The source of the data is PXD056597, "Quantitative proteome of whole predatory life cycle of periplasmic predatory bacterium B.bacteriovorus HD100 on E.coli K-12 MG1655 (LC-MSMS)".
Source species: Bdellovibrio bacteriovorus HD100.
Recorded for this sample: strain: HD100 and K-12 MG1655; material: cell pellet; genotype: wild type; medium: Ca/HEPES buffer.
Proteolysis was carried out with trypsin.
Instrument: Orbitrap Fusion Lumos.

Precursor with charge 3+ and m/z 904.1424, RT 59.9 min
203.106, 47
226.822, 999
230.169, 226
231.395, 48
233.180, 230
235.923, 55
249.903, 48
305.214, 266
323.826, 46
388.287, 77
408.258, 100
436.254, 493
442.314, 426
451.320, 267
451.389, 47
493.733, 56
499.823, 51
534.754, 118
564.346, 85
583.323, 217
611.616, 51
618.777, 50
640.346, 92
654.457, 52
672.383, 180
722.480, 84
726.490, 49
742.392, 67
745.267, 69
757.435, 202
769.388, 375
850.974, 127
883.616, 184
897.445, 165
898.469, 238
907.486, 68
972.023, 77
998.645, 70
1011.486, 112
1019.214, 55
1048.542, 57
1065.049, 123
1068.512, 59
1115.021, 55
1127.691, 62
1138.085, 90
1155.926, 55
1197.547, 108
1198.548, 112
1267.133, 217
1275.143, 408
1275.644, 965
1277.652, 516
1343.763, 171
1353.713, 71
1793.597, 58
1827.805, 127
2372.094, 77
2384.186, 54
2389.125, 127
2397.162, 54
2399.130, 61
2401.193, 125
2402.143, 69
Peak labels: b1 = 436.25, y2²⁺ = 442.31, b4 = 769.39, y1 = 451.32, whole tag = 305.21, prec-NH3³⁺ = 898.47, b2 = 583.32, y8²⁺ = 757.44, y2 = 883.62, y6²⁺ = 672.38, y6 = 1343.76, b5 = 897.45, b14 = 1827.81, b8 isotope = 1198.55, b6 = 1011.49, b8 = 1197.55, a1 = 408.26, b3 = 640.35, y15²⁺ = 1138.09, y4²⁺ = 564.35, y3 = 998.65, y11²⁺ = 907.49, y4 = 1127.69, b7 = 1068.51, y3²⁺ = 499.82
Suggested sequence: (+304.21)-MFGEQNGEGISEEDK(+304.21)K(+304.21) [near certain]
PTMs: a TMTpro tag on the N-terminus, a TMTpro tag on K15 and a TMTpro tag on K16
Chemical formula: C98[13C]21H191N23[15N]6O39S
Precursor mass error: -1.8 ppm
Explained intensity: 43%
Backbone bonds with an ion: 13 of 15
Measured neutral mass: 2709.405 Da